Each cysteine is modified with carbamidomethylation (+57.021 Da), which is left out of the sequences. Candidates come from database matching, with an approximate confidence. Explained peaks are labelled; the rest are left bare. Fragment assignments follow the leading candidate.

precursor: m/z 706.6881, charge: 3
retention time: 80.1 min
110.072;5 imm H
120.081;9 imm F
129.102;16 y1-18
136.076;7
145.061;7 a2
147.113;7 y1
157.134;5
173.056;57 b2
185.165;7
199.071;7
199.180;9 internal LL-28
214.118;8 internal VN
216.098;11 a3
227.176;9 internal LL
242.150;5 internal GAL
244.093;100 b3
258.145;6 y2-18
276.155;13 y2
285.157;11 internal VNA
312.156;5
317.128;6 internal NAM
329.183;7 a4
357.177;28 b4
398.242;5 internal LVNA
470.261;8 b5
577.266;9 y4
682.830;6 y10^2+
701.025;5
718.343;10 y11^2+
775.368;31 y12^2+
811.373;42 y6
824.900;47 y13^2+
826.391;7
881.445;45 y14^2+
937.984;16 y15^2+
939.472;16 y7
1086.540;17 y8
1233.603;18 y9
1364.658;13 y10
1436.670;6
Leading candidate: DGALLVNAMFFKPHWDEK
Estimated confidence: high, 99%
Calculated monoisotopic mass: 2117.0404 Da
Precursor error: +1.0 ppm
Explained intensity: 92%
Bond coverage: 14 of 17
Protein: Serpin H1 (Serpinh1, P19324)
Protein's organism: Mus musculus
Measured neutral mass: 2117.042 Da
Specificity: one end was not made by the enzyme

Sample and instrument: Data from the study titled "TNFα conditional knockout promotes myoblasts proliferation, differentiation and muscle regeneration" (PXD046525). Organism of origin: Mus musculus. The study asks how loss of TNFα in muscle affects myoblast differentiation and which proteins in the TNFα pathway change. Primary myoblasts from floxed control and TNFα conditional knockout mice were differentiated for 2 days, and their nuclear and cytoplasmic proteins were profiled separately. Sample conditions: material: primary myoblasts; genotype: floxed control (Tnf flox); time: 2 days differentiation; extract: nuclear protein fraction. Digestion of the proteins employed trypsin. Spectra were recorded on Orbitrap Exploris 480 using HCD fragmentation.